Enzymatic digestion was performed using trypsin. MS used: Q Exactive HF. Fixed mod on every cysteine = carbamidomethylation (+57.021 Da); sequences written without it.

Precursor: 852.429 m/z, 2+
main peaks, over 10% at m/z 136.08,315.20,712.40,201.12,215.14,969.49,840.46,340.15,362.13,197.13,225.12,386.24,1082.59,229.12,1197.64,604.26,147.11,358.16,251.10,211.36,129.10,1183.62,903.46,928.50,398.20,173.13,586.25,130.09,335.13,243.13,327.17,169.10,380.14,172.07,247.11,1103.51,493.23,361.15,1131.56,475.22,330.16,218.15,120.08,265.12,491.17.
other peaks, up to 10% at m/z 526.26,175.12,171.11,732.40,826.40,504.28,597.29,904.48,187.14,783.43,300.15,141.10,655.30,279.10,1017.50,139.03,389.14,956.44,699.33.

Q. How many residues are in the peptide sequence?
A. It has 17 residues.

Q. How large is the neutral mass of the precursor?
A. 1702.843 Da [(m/z − 1.00728) × 2].

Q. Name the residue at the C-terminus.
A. K, lysine.

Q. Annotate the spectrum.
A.
  147.11 y1 +K
  218.15 y2 +A
  315.20 y3 +P
  386.24 y4 +A
  712.40 y8
  783.43 y9 +A
  840.46 y10 +G
  969.49 y11 +E
  1082.59 y12 +I
  1183.62 y13 +T
  243.13 b2 +EI
  358.16 b3 +D
  129.10 y1-H2O
  130.09 y1-NH3
  201.12 y2-NH3
  225.12 b2-H2O
  340.15 b3-H2O
  604.26 b5-H2O
  215.14 a2
  330.16 a3
  141.10 AP-CO internal
  169.10 AP internal
  229.12 ID internal
  247.11 YT-H2O internal
  251.10 DY-CO internal
  265.12 YT internal
  279.10 DY internal
  300.15 IEG internal
  327.17 GAPT internal
  362.13 DYT-H2O internal
  380.14 DYT internal
  398.20 PTGAA internal
  493.23 IDYT internal
  136.08 imm. Y

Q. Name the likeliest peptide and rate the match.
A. EIDYTIEGAPTGAAPAK
Confidence in the match: firm, 99%

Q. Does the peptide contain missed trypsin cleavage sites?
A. Missed sites: 0.

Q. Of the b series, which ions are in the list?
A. b2 and b3.

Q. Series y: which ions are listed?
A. y1, y2, y3, y4, y8, y9, y10, y11, y12 and y13.